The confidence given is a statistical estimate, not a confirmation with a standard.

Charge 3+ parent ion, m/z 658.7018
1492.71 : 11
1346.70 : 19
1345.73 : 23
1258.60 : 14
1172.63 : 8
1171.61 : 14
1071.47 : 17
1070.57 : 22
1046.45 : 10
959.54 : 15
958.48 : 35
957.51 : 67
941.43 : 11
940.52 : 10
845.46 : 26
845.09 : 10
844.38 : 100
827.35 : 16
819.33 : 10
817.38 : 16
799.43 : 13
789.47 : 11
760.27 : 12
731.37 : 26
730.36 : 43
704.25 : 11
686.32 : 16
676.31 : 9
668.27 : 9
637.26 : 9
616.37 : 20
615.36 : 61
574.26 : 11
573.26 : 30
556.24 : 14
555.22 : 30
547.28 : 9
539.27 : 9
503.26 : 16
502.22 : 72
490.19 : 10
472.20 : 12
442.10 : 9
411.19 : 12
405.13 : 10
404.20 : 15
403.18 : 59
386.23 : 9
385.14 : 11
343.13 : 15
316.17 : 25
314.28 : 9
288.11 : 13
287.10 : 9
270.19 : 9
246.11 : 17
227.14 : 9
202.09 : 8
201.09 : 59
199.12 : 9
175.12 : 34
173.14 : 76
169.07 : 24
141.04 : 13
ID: SIIPAFSSTILNDIVVER (99%)
Mods: none; Chemical formula: C89H148N22O28; Precursor mass error: +0.1 ppm; Share of listed intensity explained: 65%; Protein: Uncharacterized protein (Tery_4623, Q10VX9); Position in protein: 64-81; Measured neutral mass: 1973.084 Da; Residues the ladder does not order: S1-I2, V16-E17
Peak identities: 175.12 y1 +R | 403.18 y3 +VE | 502.22 y4 +V | 615.36 y5 +I | 730.36 y6 +D | 844.38 y7 +N | 957.51 y8 +L | 1070.57 y9 +I | 1171.61 y10 +T | 1258.60 y11 +S | 1345.73 y12 +S | 1492.71 y13 +F | 201.09 b2 +SI | 314.28 b3 +I | 411.19 b4 +P | 287.10 y2-17 | 385.14 y3-18 | 827.35 y7-17 | 940.52 y8-17 | 173.14 a2 | 404.20 y3+i | 503.26 y4+i | 616.37 y5+i | 731.37 y6+i | 958.48 y8+i | 1071.47 y9+i | 1172.63 y10+i | 1346.70 y12+i

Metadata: Material from Trichodesmium erythraeum IMS101 was analysed. Conditions of this sample: strain: IMS101. Proteolysis was carried out with trypsin. Acquisition was done on Orbitrap Fusion. Fragments were measured at unit resolution, so match them within 0.5 m/z.